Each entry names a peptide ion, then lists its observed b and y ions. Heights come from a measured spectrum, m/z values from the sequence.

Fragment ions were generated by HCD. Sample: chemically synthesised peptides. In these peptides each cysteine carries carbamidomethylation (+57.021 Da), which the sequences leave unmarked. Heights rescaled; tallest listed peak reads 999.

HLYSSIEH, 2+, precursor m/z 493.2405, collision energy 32
```
pic 156.077 / 999 [y1]
pic 251.150 / 719 [b2]
pic 735.331 / 390 [y6]
pic 285.119 / 250 [y2]
pic 848.415 / 160 [y7]
pic 830.404 / 130 [b7]
pic 572.267 / 120 [y5]
pic 414.214 / 100 [b3]
pic 588.278 / 80 [b5]
pic 485.235 / 60 [y4]
pic 701.362 / 60 [b6]
pic 398.203 / 50 [y3]
pic 501.246 / 40 [b4]
```

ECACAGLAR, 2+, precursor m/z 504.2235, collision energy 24
```
pic 718.366 / 999 [y7]
pic 416.262 / 969 [y4]
pic 487.299 / 899 [y5]
pic 647.329 / 819 [y6]
pic 246.156 / 330 [y2]
pic 290.081 / 240 [b2]
pic 439.702 / 170 [y8^2]
pic 324.168 / 160 [y6^2]
pic 359.687 / 130 [y7^2]
pic 175.119 / 110 [y1]
pic 359.240 / 110 [y3]
pic 361.118 / 70 [b3]
pic 521.148 / 20 [b4]
pic 592.185 / 20 [b5]
pic 878.397 / 20 [y8]
```

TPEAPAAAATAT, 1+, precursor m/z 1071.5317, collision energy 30
```
pic 709.352 / 999 [b8]
pic 638.314 / 969 [b7]
pic 673.352 / 919 [y8]
pic 399.187 / 669 [b4]
pic 567.277 / 559 [b6]
pic 328.150 / 490 [b3]
pic 780.389 / 400 [b9]
pic 199.108 / 380 [b2]
pic 952.473 / 380 [b11]
```

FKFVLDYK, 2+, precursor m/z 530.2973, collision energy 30
```
pic 784.424 / 999 [y6]
pic 310.176 / 579 [y2]
pic 276.171 / 270 [b2]
pic 637.356 / 180 [y5]
pic 456.763 / 150 [y7^2]
pic 538.287 / 140 [y4]
pic 750.419 / 120 [b6]
pic 423.239 / 100 [b3]
pic 425.203 / 100 [y3]
pic 147.113 / 90 [y1]
pic 912.519 / 60 [y7]
pic 522.307 / 30 [b4]
pic 635.392 / 20 [b5]
```

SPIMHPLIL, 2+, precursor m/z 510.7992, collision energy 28
```
pic 776.412 / 999 [b7]
pic 388.710 / 839 [b7^2]
pic 566.276 / 490 [b5]
pic 889.496 / 470 [b8]
pic 245.186 / 460 [y2]
pic 132.102 / 420 [y1]
pic 836.506 / 350 [y7]
pic 455.323 / 320 [y4]
pic 467.283 / 320 [y8^2]
pic 185.092 / 300 [b2]
pic 445.252 / 300 [b8^2]
pic 723.422 / 200 [y6]
pic 663.328 / 120 [b6]
pic 298.176 / 110 [b3]
pic 332.168 / 80 [b6^2]
pic 933.559 / 60 [y8]
pic 429.217 / 50 [b4]
```

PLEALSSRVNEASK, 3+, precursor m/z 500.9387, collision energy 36
```
pic 645.836 / 999 [y12^2]
pic 234.145 / 879 [y2]
pic 211.144 / 639 [b2]
pic 977.501 / 609 [y9]
pic 581.315 / 599 [y11^2]
pic 147.113 / 589 [y1]
pic 702.378 / 519 [y13^2]
pic 305.182 / 380 [y3]
pic 1161.622 / 310 [y11]
pic 340.187 / 300 [b3]
pic 545.796 / 300 [y10^2]
pic 1090.585 / 280 [y10]
pic 411.224 / 180 [b4]
pic 489.254 / 180 [y9^2]
pic 890.469 / 140 [y8]
pic 548.267 / 100 [y5]
pic 434.225 / 80 [y4]
pic 647.336 / 70 [y6]
pic 1290.665 / 40 [y12]
pic 534.296 / 30 [b10^2]
pic 598.817 / 30 [b11^2]
pic 803.437 / 30 [y7]
```

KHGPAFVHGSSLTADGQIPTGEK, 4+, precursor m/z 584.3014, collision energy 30
```
pic 531.277 / 999 [y5]
pic 845.918 / 290 [b17^2]
pic 644.361 / 210 [y6]
pic 660.346 / 200 [b13^2]
pic 753.378 / 180 [b15^2]
pic 609.823 / 170 [b12^2]
pic 781.889 / 170 [b16^2]
pic 695.865 / 150 [b14^2]
pic 266.142 / 120 [y5^2]
pic 553.281 / 110 [b11^2]
pic 434.225 / 90 [y4]
pic 333.177 / 80 [y3]
pic 829.441 / 70 [y8]
pic 944.468 / 60 [y9]
pic 638.341 / 50 [b6]
pic 772.420 / 40 [y7]
pic 874.468 / 40 [b8]
pic 147.113 / 30 [y1]
pic 322.684 / 30 [y6^2]
pic 521.595 / 30 [b16^3]
pic 509.764 / 20 [b10^2]
pic 437.738 / 10 [b8^2]
pic 502.588 / 10 [b15^3]
pic 737.409 / 10 [b7]
```

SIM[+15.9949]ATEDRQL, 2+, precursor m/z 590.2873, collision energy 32
```
pic 832.416 / 999 [y7]
pic 761.379 / 669 [y6]
pic 979.451 / 549 [y8]
pic 660.331 / 320 [y5]
pic 201.123 / 310 [b2]
pic 348.159 / 250 [b3]
pic 531.289 / 220 [y4]
pic 416.262 / 140 [y3]
pic 490.229 / 120 [y8^2]
pic 419.196 / 30 [b4]
```

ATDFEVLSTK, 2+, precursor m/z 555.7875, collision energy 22
```
pic 938.483 / 999 [y8]
pic 173.092 / 839 [b2]
pic 335.193 / 400 [y3]
pic 676.388 / 380 [y6]
pic 823.456 / 360 [y7]
pic 520.269 / 280 [y9^2]
pic 288.119 / 240 [b3]
pic 448.277 / 220 [y4]
pic 547.345 / 160 [y5]
pic 469.745 / 110 [y8^2]
pic 564.230 / 110 [b5]
pic 776.383 / 110 [b7]
pic 435.187 / 100 [b4]
pic 663.298 / 100 [b6]
pic 248.160 / 70 [y2]
pic 147.113 / 40 [y1]
pic 1039.531 / 40 [y9]
pic 412.232 / 20 [y7^2]
pic 863.415 / 20 [b8]
```

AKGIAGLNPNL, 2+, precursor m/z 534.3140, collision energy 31
```
pic 725.430 / 999 [b8]
pic 343.198 / 629 [y3]
pic 611.388 / 340 [b7]
pic 370.245 / 150 [b4]
pic 200.139 / 130 [b2]
pic 246.145 / 130 [y2]
pic 441.282 / 130 [b5]
pic 498.303 / 130 [b6]
pic 936.526 / 110 [b10]
pic 457.241 / 100 [y4]
pic 132.102 / 60 [y1]
pic 822.483 / 40 [b9]
pic 257.161 / 30 [b3]
pic 363.219 / 30 [b8^2]
pic 411.745 / 30 [b9^2]
```

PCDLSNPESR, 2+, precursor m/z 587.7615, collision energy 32
```
pic 917.432 / 999 [y8]
pic 1077.463 / 819 [y9]
pic 689.321 / 619 [y6]
pic 373.118 / 490 [b3]
pic 488.246 / 480 [y4]
pic 802.405 / 440 [y7]
pic 258.091 / 370 [b2]
pic 262.151 / 220 [y2]
pic 602.289 / 200 [y5]
pic 486.202 / 120 [b4]
pic 175.119 / 100 [y1]
pic 539.235 / 100 [y9^2]
pic 687.277 / 70 [b6]
pic 573.234 / 50 [b5]
pic 913.372 / 30 [b8]
```

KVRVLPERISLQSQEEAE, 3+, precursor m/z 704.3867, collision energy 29
```
pic 947.031 / 999 [b16^2]
pic 882.510 / 699 [b15^2]
pic 710.443 / 669 [b12^2]
pic 148.060 / 609 [y1]
pic 817.989 / 569 [b14^2]
pic 219.098 / 480 [y2]
pic 982.550 / 320 [b17^2]
pic 753.959 / 200 [b13^2]
pic 646.414 / 170 [b11^2]
pic 489.814 / 40 [b8^2]
pic 589.872 / 40 [b10^2]
pic 348.140 / 30 [y3]
pic 546.356 / 30 [b9^2]
pic 477.183 / 20 [y4]
pic 822.520 / 20 [b7]
pic 384.272 / 10 [b3]
pic 596.424 / 10 [b5]
```

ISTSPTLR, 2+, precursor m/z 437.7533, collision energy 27
```
pic 761.415 / 999 [y7]
pic 674.383 / 979 [y6]
pic 486.303 / 519 [y4]
pic 573.336 / 390 [y5]
pic 201.123 / 310 [b2]
pic 243.655 / 230 [y4^2]
pic 287.171 / 50 [y5^2]
pic 175.119 / 40 [y1]
pic 389.251 / 40 [y3]
pic 288.203 / 10 [y2]
```

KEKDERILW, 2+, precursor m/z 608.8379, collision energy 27
```
pic 506.793 / 999 [b8^2]
pic 959.531 / 858 [y7]
pic 1088.573 / 843 [y8]
pic 831.436 / 531 [y6]
pic 716.409 / 500 [y5]
pic 205.097 / 437 [y1]
pic 501.267 / 250 [b4]
pic 258.145 / 203 [b2]
pic 480.269 / 203 [y7^2]
pic 544.790 / 172 [y8^2]
pic 386.240 / 125 [b3]
pic 318.181 / 78 [y2]
pic 899.495 / 78 [b7]
pic 450.251 / 62 [b7^2]
```